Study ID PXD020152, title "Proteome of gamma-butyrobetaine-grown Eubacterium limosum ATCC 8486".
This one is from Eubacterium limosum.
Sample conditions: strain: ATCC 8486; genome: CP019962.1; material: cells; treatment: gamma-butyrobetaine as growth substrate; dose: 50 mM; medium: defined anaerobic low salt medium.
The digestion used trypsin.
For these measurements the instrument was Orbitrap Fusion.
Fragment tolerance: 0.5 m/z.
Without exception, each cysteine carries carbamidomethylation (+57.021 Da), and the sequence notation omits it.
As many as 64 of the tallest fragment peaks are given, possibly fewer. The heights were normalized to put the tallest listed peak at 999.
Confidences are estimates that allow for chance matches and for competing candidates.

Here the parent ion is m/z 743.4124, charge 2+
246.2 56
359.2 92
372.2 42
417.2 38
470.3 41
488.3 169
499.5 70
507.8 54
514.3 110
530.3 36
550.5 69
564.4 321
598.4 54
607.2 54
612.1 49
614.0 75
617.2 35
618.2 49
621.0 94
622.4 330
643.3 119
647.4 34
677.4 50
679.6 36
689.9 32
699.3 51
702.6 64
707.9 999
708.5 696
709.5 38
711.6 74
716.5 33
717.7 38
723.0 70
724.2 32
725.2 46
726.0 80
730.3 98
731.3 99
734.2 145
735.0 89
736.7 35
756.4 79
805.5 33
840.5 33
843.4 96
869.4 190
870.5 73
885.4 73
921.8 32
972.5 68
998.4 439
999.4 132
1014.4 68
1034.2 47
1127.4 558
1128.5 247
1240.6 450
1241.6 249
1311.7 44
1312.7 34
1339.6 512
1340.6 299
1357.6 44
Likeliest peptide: IERDELLEELVK
Confidence: confident
Other possibilities: none
Molecular formula: C65H112N16O23
Share of listed intensity explained: 59%
Bonds covered: 9 of 11
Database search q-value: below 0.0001
Fragment matches:
- b9+, 1127.4
- b11+, 1339.6
- b10+, 1240.6
- b8+, 998.4
- y10++, 622.4
- b9++, 564.4
- b11+ iso1, 1340.6
- b10+ iso1, 1241.6
- b9+ iso1, 1128.5
- b7+, 869.4
- y4+, 488.3
- precursor-H2O++, 734.2
- b8+ iso1, 999.4
- b5+, 643.3
- b4+, 514.3
- y6+, 730.3
- y7+, 843.4
- b10++, 621.0
- y3+, 359.2
- b6+, 756.4
- b7+ iso1, 870.5
- y8+, 972.5
- y2+, 246.2
- a11+, 1311.7
- y4-H2O+, 470.3
- y5+, 617.2